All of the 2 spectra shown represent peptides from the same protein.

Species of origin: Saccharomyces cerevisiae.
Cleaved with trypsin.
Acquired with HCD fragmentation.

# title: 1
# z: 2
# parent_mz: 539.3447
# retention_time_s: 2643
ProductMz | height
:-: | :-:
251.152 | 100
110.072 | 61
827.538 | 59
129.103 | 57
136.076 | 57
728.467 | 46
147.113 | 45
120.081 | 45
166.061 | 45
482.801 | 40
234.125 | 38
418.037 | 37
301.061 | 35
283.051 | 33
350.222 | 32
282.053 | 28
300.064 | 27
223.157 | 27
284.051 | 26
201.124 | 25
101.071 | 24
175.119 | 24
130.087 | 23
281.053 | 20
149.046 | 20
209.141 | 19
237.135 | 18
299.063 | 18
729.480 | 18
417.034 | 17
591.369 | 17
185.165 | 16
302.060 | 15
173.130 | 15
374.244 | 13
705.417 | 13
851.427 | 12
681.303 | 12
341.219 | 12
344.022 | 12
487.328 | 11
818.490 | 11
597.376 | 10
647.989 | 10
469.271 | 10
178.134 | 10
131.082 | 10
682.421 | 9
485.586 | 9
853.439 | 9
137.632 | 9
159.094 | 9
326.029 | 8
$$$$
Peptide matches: {"LHVLQLNIK": "99%"}
Annotation: 251.152 -> b2 | 110.072 -> imm(H) | 827.538 -> y7 | 129.103 -> y1-H2O | 728.467 -> y6 | 147.113 -> y1 | 482.801 -> y8(2+) | 350.222 -> b3 | 223.157 -> a2 | 101.071 -> imm(Q) | 130.087 -> y1-NH3 | 591.369 -> b5 | 374.244 -> y3 | 341.219 -> internal VLQ | 487.328 -> y4 | 818.490 -> b7

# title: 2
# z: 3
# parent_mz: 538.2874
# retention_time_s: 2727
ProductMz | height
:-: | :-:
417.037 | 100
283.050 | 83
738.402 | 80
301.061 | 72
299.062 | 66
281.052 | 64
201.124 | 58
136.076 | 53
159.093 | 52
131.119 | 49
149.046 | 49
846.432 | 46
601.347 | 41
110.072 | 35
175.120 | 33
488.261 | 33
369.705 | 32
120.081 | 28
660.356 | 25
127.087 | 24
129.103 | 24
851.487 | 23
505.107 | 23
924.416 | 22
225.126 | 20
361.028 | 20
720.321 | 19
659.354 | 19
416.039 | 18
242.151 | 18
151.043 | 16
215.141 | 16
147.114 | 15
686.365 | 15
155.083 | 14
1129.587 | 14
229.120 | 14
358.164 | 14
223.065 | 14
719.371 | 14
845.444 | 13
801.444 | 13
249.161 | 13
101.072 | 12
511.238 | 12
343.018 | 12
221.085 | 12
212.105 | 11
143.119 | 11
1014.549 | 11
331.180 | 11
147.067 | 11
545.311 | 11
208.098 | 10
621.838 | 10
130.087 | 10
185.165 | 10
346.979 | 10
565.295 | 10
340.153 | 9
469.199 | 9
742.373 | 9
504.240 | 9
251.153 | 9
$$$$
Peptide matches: {"LQELDYIHLNAQR": "99%"}
Annotation: 738.402 -> y6 | 136.076 -> imm(Y) | 601.347 -> y5 | 110.072 -> imm(H) | 175.120 -> y1 | 488.261 -> y4 | 369.705 -> y6(2+) | 851.487 -> y7 | 225.126 -> b2-NH3 | 242.151 -> b2 | 686.365 -> y11(2+) | 1129.587 -> y9 | 358.164 -> internal ELD | 101.072 -> imm(Q) | 1014.549 -> y8 | 621.838 -> y10(2+) | 565.295 -> y9(2+) | 340.153 -> internal ELD-H2O

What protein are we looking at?
Mitofusin FZO1 (FZO1, P38297).

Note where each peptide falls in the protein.
LHVLQLNIK (133-141), LQELDYIHLNAQR (773-785).

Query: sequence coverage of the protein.
Coverage: 22 of 855 residues, 3%.